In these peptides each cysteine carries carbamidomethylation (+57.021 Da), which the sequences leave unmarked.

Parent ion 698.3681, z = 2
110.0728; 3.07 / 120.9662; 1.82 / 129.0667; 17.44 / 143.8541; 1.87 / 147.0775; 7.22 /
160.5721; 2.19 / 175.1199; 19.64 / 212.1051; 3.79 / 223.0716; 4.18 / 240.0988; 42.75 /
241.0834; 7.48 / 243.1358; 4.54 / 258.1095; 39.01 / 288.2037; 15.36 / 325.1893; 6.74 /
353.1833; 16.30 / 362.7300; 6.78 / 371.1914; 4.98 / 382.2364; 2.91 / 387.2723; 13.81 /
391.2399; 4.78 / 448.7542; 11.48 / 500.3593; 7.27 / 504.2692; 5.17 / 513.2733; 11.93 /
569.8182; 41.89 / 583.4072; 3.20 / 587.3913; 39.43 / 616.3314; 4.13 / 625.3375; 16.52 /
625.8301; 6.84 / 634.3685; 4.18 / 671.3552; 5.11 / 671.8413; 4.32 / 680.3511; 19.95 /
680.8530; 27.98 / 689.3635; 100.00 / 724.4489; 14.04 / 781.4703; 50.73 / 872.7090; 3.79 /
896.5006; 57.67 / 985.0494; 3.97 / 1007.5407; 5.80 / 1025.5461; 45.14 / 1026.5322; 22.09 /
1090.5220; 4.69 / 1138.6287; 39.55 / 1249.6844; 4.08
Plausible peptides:
1) Q[Deamidated]QLEDGHSLVIR, uncertain, 55%
2) QQ[Deamidated]LEDGHSLVIR, uncertain, 40%
Too few site-determining ions to place the modification firmly.
Protein's organism: Homo sapiens
Observed mass: 1394.722 Da
Fragment assignments for the first candidate: Imm-H 110.0728; y1 175.1199; b2-18 240.0988; b2-17 241.0834; int LE 243.1358; b2 258.1095; y2 288.2037; b3-18 353.1833; y6^2+ 362.7300; b3 371.1914; y7-18^2+ 382.2364; y3 387.2723; y7^2+ 391.2399; y8^2+ 448.7542; y4 500.3593; y9-18^2+ 504.2692; y9^2+ 513.2733; y10^2+ 569.8182; y5 587.3913; y11-17^2+ 625.3375; precursor-18^2+ 689.3635; y6 724.4489; y7 781.4703; y8 896.5006; y9-18 1007.5407; y9 1025.5461; b10-18 1090.5220; y10 1138.6287

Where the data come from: The sample comes from Homo sapiens. The method of fragmentation was HCD.